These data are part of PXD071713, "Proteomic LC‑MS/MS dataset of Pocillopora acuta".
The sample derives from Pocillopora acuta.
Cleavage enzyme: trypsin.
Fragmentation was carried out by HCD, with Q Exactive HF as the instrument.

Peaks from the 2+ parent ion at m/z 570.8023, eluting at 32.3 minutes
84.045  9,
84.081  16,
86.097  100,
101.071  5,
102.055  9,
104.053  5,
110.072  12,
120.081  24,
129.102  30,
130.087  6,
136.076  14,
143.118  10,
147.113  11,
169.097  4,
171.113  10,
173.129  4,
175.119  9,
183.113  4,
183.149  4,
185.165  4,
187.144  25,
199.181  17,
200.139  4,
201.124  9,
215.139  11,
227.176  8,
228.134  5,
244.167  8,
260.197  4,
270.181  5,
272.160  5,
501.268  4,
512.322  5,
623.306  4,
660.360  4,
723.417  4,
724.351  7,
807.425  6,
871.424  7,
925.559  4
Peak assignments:
| m/z | ion |
|---|---|
| 84.045 | Imm-E-H2O |
| 84.081 | Imm-K-NH3 |
| 86.097 | Imm-L/I |
| 102.055 | Imm-E |
| 104.053 | Imm-M |
| 120.081 | Imm-F |
| 129.102 | y(1)-H2O |
| 130.087 | y(1)-NH3 |
| 143.118 | a(2) |
| 147.113 | y(1) |
| 171.113 | b(2) |
| 173.129 | int. SL-CO |
| 183.113 | int. SL-H2O |
| 201.124 | int. SL |
| 270.181 | b(3) |
| 623.306 | y(5) |
| 660.360 | y(6)-CH4SO |
| 724.351 | y(6) |
| 807.425 | y(7)-CH4SO |
| 871.424 | y(7) |
Suggested sequence: LGVFTSLM[Oxidation]EK, 99%
Calculated mass: 1139.5896 Da; Precursor mass error: +0.4 ppm; Matched intensity: 64%; Bond coverage: 5 of 9; Residues whose order the peaks leave open: L1-G2, S6-E9